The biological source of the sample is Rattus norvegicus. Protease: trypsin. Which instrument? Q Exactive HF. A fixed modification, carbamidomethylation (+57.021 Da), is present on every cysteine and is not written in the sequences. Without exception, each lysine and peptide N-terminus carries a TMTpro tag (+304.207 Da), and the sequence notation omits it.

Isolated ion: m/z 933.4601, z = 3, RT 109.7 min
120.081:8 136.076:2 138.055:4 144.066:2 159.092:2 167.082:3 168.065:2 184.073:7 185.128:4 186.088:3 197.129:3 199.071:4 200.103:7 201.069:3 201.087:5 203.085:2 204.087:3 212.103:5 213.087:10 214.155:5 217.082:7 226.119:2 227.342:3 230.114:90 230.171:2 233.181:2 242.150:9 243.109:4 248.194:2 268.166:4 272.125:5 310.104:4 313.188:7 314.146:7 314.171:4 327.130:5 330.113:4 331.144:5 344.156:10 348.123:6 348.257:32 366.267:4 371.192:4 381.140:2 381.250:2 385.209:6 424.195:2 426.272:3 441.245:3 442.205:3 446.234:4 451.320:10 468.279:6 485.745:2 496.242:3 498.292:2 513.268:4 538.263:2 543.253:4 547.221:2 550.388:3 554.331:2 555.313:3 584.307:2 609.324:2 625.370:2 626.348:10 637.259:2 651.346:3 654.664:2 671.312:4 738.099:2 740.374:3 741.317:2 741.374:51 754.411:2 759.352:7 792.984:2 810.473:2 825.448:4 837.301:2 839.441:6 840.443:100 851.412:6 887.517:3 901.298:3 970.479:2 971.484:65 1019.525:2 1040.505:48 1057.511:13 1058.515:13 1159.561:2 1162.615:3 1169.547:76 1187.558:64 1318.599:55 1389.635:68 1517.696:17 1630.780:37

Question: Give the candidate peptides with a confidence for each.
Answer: YSADVMSEMAQIAEALLQAGANPN (prob. 99%)

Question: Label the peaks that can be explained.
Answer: 230.114 is y2; 344.156 is y3; 543.253 is y6; 671.312 is y7; 468.279 is b1; 555.313 is b2; 626.348 is b3; 741.374 is b4; 840.443 is b5; 971.484 is b6; 1058.515 is b7; 1187.558 is b8; 1318.599 is b9; 1389.635 is b10; 1517.696 is b11; 1630.780 is b12; 212.103 is y2-H2O; 213.087 is y2-NH3; 327.130 is y3-NH3; 1040.505 is b7-H2O; 1169.547 is b8-H2O; 1159.561 is a8; 185.128 is int IA; 186.088 is int AN; 199.071 is int SE-H2O; 200.103 is int AQ; 201.087 is int AE; 203.085 is int MA; 214.155 is int QI-CO; 217.082 is int SE; 242.150 is int QI; 243.109 is int GAN; 272.125 is int AEA; 313.188 is int AQI; 314.146 is int AGAN; 314.171 is int IAE; 330.113 is int MSE-H2O; 331.144 is int MAQ; 348.123 is int MSE; 385.209 is int IAEA; 426.272 is int ALLQ; 136.076 is immonium Y

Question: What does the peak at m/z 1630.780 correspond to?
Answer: At m/z 1630.780: b12, corresponding to the first 12 residues (YSADVMSEMAQI), charge 1+.